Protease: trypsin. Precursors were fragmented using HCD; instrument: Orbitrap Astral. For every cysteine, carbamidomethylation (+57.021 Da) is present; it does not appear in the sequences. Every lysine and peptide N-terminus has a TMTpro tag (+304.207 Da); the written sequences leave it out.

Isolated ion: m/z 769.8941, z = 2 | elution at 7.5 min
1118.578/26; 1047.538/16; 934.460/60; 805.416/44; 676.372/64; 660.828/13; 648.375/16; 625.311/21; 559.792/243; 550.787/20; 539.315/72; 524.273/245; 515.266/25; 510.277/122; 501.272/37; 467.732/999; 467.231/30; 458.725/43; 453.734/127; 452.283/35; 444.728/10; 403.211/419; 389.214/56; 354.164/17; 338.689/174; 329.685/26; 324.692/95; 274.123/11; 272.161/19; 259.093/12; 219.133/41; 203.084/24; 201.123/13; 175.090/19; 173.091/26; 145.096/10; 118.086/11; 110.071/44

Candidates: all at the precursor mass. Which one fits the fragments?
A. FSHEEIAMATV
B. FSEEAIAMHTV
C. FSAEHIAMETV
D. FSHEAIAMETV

A (FSHEEIAMATV).

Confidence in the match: 0.99
Matched peaks:
ion	m/z
y1	118.086
y2	219.133
b1	452.283
b2	539.315
b3	676.372
b4	805.416
b5	934.460
b5 2+	467.732
b6	1047.538
b6 2+	524.273
b7	1118.578
b7 2+	559.792
b8 2+	625.311
b9 2+	660.828
y2-H2O	201.123
y3-H2O	272.161
b5-H2O 2+	458.725
b6-H2O 2+	515.266
b7-H2O 2+	550.787
a3	648.375
int AT-CO	145.096
int AT	173.091
int AM-CO	175.090
int AM	203.084
int EE	259.093
int AMA	274.123
imm H	110.071